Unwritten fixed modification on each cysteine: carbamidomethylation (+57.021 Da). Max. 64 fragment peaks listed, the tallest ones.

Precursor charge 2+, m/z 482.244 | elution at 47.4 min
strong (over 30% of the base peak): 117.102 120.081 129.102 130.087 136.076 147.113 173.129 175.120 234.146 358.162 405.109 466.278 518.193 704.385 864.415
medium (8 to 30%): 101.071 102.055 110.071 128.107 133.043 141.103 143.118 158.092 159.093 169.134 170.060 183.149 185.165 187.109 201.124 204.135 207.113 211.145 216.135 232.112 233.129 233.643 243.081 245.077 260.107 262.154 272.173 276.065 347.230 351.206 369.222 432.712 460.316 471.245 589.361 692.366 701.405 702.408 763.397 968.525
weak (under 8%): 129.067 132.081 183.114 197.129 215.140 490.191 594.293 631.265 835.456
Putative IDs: {"VCDELLSK": "99%"}
Modified residues: only the fixed ones
Matched intensity: 49%
Cleavages seen: 7 of 7
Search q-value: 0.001
Neutral mass: 962.473 Da
Fragment annotation:
102.055: E immonium
129.102: y(1)-H2O
130.087: y(1)-NH3
133.043: C(cam) immonium
147.113: y(1)
216.135: y(2)-H2O
232.112: a(2)
234.146: y(2)
260.107: b(2)
347.230: y(3)
358.162: internal-DEL
405.109: internal-CDE
432.712: y(7)++
460.316: y(4)
471.245: internal-DELL
518.193: internal-CDEL
589.361: y(5)
704.385: y(6)
864.415: y(7)

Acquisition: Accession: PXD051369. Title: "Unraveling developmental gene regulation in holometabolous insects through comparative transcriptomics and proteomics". Derived from Bombyx mori. Sample details: material: whole animal; time: pupa, day 3 post-pupation; stage: pupa. Cleaved with trypsin. MS2 spectra: HCD, acquired on Orbitrap Exploris 480.